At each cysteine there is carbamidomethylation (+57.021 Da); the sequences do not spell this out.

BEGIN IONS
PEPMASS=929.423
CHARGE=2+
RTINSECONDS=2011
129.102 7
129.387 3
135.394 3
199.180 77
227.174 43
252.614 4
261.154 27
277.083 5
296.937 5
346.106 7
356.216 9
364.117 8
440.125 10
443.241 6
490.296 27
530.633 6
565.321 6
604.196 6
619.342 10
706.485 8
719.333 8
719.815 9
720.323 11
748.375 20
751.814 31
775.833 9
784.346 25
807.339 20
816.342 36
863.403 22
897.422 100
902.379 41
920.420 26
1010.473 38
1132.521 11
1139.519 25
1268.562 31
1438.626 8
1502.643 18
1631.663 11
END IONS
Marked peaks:
261.15  y2
490.30  y4
619.34  y5
748.38  y6
863.40  y7
1010.47  y8
1139.52  y9
1268.56  y10
1502.64  y12
751.81  y12^2
1631.66  y13
816.34  y13^2
227.17  b2
356.22  b3
719.33  b6
129.10  y1-18
1438.63  y12-64
719.82  y12-64^2
807.34  y13-18^2
199.18  a2
897.42  precursor-64^2
920.42  precursor-18^2
277.08  M(ox)E internal
346.11  ESM(ox)-18 internal
364.12  ESM(ox) internal
720.32  y12-64^2 M+1
Assignment: LIESM(ox)EEFDEETKNK
Confidence: almost certain, 99%
Could also be: none
Modified residues: oxidation on M5
Molecular formula: C78H124N18O32S
Monoisotopic mass: 1856.8350 Da
Explained intensity: 82%
Protein: 2-amino-3-carboxymuconate-6-semialdehyde decarboxylase (ACMSD, Q8TDX5)
Protein positions: 304-318
Species: Homo sapiens
Observed mass: 1856.831 Da

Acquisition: The origin of the sample is Homo sapiens. Protease used: trypsin. Peptide fragmentation: HCD.